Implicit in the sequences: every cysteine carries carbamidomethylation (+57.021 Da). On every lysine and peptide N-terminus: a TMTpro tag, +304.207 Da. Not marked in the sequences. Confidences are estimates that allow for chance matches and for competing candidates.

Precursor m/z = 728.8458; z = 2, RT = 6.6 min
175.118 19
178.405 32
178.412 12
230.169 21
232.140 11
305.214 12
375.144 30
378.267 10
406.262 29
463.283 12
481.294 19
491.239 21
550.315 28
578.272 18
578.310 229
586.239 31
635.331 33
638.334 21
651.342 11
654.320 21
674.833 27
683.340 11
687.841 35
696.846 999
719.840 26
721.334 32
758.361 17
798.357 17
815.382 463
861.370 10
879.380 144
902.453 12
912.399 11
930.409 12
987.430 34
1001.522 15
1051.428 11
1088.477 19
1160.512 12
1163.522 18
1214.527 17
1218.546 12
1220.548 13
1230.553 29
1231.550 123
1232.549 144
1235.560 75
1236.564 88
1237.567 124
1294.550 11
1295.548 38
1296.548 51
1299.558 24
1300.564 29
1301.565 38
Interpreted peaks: 175.118: y1; 232.140: y2; 491.239: y4; 578.272: y5; 879.380: y8; 1051.428: y10; 406.262: b1; 463.283: b2; 578.310: b3; 635.331: b4; 375.144: y3-NH3; 758.361: y7-CH4SO; 815.382: y8-CH4SO; 861.370: y8-H2O; 930.409: y9-CH4SO; 987.430: y10-CH4SO; 902.453: b7-CH4SO; 1001.522: b8-CH4SO; 378.267: a1; 550.315: a3; 696.846: precursor-CH4SO++; 719.840: precursor-H2O++; 305.214: intact tag
Potential peptides:
1. TGN(+0.98)GPM(+15.99)SVCGR, probability 98%
Modified residues: deamidation on N3 and oxidation on M6; Formula: C51[13C]7H98N16[15N]2O21S2; Theoretical neutral mass: 1455.6771 Da; Share of listed intensity explained: 65%; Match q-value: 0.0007; From protein: Double-stranded RNA-binding protein Staufen homolog 1 (STAU1, O95793); Protein positions: 566-576; Observed mass: 1455.677 Da; Stretches of unproven order: P5-M6, V8-C9

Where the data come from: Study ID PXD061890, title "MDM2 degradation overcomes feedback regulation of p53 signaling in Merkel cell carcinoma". In terms of species, the sample is from Homo sapiens. Protease used: trypsin. Instrument = Orbitrap Fusion Lumos; fragmentation = HCD.